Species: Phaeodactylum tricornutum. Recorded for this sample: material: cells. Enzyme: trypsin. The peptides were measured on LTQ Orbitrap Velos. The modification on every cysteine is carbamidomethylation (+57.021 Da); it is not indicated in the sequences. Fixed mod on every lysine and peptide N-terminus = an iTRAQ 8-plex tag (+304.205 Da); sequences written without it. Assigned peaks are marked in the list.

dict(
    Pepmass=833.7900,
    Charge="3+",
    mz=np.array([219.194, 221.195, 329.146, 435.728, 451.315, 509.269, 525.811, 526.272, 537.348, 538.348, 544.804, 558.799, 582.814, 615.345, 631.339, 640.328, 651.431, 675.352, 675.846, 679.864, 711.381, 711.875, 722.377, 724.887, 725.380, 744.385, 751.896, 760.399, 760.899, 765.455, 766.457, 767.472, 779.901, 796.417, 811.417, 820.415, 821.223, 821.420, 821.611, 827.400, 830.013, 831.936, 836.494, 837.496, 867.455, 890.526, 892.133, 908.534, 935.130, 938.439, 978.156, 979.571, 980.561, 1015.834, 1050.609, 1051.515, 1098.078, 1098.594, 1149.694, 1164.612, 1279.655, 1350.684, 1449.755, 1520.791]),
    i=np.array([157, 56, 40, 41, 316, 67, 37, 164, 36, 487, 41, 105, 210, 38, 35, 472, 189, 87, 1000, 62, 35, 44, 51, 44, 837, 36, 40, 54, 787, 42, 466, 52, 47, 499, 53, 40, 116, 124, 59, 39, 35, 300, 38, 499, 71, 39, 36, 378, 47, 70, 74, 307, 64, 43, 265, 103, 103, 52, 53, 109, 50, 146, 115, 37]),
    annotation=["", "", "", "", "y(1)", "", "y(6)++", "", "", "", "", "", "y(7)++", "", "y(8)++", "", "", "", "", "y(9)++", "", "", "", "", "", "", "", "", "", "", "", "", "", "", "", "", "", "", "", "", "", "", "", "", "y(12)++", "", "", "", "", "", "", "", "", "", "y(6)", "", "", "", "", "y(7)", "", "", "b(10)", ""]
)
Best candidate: LANYEFVPPNVEEELK (prob. 90%)
Mods: only the fixed ones
Formula: C101[13C]14H179N25[15N]2O34
Calculated monoisotopic mass: 2498.3518 Da
Backbone bonds with an ion: 6 of 15
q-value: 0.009
From protein: Elongation factor G, mitochondrial (PHATRDRAFT_11189, B7FVU7)
Residues: 705-720
Species: Phaeodactylum tricornutum
Residues whose order the peaks leave open: L1-Y4, E5-V7, V11-L15